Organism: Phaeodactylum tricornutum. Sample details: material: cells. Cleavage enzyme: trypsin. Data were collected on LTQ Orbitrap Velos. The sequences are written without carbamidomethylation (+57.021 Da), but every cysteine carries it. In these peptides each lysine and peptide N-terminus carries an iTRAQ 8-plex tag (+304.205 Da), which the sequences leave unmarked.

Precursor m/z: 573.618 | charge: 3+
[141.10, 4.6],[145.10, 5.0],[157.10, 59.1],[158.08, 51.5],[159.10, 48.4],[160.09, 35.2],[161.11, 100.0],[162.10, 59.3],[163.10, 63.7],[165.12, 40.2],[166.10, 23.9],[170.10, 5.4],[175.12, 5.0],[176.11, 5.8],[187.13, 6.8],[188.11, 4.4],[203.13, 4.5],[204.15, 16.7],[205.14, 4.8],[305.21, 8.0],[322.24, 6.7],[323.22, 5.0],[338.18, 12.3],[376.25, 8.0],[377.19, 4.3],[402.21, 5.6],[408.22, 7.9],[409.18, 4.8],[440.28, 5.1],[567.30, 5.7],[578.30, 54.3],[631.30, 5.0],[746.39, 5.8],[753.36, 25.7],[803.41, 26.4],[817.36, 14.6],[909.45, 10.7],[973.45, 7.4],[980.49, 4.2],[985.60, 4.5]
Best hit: ASDPAGVGETHAM[Oxidation]R
Posterior probability: 0.99
Mods: oxidation on M13
Monoisotopic mass: 1717.8360 Da
Backbone bonds with an ion: 7 of 13
Organism: Phaeodactylum tricornutum
Precursor neutral mass: 1717.832 Da
Residues whose order the peaks leave open: S2-D3, P4-A5, G8-E9, T10-M13
Peak annotations:
[141.10, 4.6] "n/a",[145.10, 5.0] "n/a",[157.10, 59.1] "n/a",[158.08, 51.5] "n/a",[159.10, 48.4] "n/a",[160.09, 35.2] "n/a",[161.11, 100.0] "n/a",[162.10, 59.3] "n/a",[163.10, 63.7] "n/a",[165.12, 40.2] "n/a",[166.10, 23.9] "n/a",[170.10, 5.4] "n/a",[175.12, 5.0] "y_1",[176.11, 5.8] "n/a",[187.13, 6.8] "n/a",[188.11, 4.4] "n/a",[203.13, 4.5] "n/a",[204.15, 16.7] "n/a",[205.14, 4.8] "n/a",[305.21, 8.0] "cleaved tag",[322.24, 6.7] "n/a",[323.22, 5.0] "n/a",[338.18, 12.3] "n/a",[376.25, 8.0] "b_1",[377.19, 4.3] "y_7-CH4SO^2+",[402.21, 5.6] "n/a",[408.22, 7.9] "n/a",[409.18, 4.8] "y_7^2+",[440.28, 5.1] "n/a",[567.30, 5.7] "y_5-CH4SO",[578.30, 54.3] "b_3",[631.30, 5.0] "y_5",[746.39, 5.8] "b_5",[753.36, 25.7] "y_7-CH4SO",[803.41, 26.4] "b_6",[817.36, 14.6] "y_7",[909.45, 10.7] "y_9-CH4SO",[973.45, 7.4] "y_9",[980.49, 4.2] "y_10-CH4SO",[985.60, 4.5] "n/a"